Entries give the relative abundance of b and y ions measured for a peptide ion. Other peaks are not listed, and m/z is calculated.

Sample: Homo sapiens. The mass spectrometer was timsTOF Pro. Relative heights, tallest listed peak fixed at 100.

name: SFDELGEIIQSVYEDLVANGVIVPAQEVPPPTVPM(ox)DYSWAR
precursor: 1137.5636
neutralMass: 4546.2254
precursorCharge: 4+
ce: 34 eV
peakList:
  - [1532.720, 16, "y13"]
  - [1140.514, 24, "y9"]
  - [1135.070, 32, "y20²⁺"]
  - [1132.552, 17, "b10"]
  - [1004.494, 23, "b9"]
  - [891.409, 9, "b8"]
  - [816.398, 9, "y14²⁺"]
  - [778.325, 18, "b7"]
  - [766.864, 100, "y13²⁺"]
  - [649.283, 22, "b6"]
  - [521.227, 30, "y8²⁺"]
  - [519.267, 20, "y4"]

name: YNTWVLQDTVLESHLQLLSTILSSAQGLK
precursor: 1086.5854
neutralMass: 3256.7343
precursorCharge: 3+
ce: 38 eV
peakList:
  - [1440.297, 55, "y26²⁺"]
  - [1333.679, 6, "b11"]
  - [1297.724, 63, "y24²⁺"]
  - [1241.182, 48, "y23²⁺"]
  - [1228.147, 37, "b21²⁺"]
  - [1177.152, 51, "y22²⁺"]
  - [1171.605, 56, "b20²⁺"]
  - [1121.526, 29, "b9"]
  - [1104.626, 37, "y11"]
  - [1069.115, 43, "y20²⁺"]
  - [1021.023, 55, "b17²⁺"]
  - [1020.479, 35, "b8"]
  - [1019.581, 52, "y19²⁺"]
  - [916.546, 6, "y9"]
  - [905.452, 39, "b7"]
  - [900.452, 68, "b15²⁺"]
  - [898.517, 56, "y17²⁺"]
  - [803.462, 38, "y8"]
  - [777.393, 8, "b6"]
  - [690.378, 63, "y7"]
  - [664.309, 57, "b5"]
  - [565.241, 100, "b4"]
  - [379.161, 68, "b3"]
  - [278.114, 22, "b2"]

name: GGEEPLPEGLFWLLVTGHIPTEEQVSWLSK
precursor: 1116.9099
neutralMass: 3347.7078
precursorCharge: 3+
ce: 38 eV
peakList:
  - [1488.797, 55, "y26²⁺"]
  - [1383.729, 32, "y24²⁺"]
  - [1335.202, 59, "y23²⁺"]
  - [1023.538, 38, "b19²⁺"]
  - [979.473, 43, "b10"]
  - [962.512, 34, "y17²⁺"]
  - [847.467, 27, "y7"]
  - [809.368, 21, "b8"]
  - [708.872, 54, "y12²⁺"]
  - [620.340, 40, "y5"]
  - [583.272, 100, "b6"]
  - [470.188, 27, "b5"]
  - [373.135, 45, "b4"]
  - [244.093, 35, "b3"]

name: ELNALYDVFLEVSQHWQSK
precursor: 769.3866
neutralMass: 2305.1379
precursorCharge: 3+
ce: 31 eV
peakList:
  - [1388.696, 29, "y11"]
  - [1128.543, 24, "y9"]
  - [1032.513, 100, "y17²⁺"]
  - [975.491, 40, "y16²⁺"]
  - [939.973, 32, "y15²⁺"]
  - [900.432, 75, "y7"]
  - [883.431, 84, "y14²⁺"]
  - [819.388, 7, "b7"]
  - [801.899, 84, "y13²⁺"]
  - [694.852, 54, "y11²⁺"]
  - [548.283, 49, "y4"]
  - [541.298, 72, "b5"]
  - [428.214, 49, "b4"]
  - [357.177, 49, "b3"]

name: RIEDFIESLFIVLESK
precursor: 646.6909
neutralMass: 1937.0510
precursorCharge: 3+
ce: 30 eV
peakList:
  - [1250.642, 12, "b10"]
  - [1164.651, 7, "y10"]
  - [1103.573, 6, "b9"]
  - [1035.609, 51, "y9"]
  - [903.457, 82, "b7"]
  - [835.492, 42, "y7"]
  - [774.414, 42, "b6"]
  - [688.424, 44, "y6"]
  - [661.330, 48, "b5"]
  - [575.340, 21, "y5"]
  - [514.262, 19, "b4"]
  - [476.271, 100, "y4"]
  - [363.187, 77, "y3"]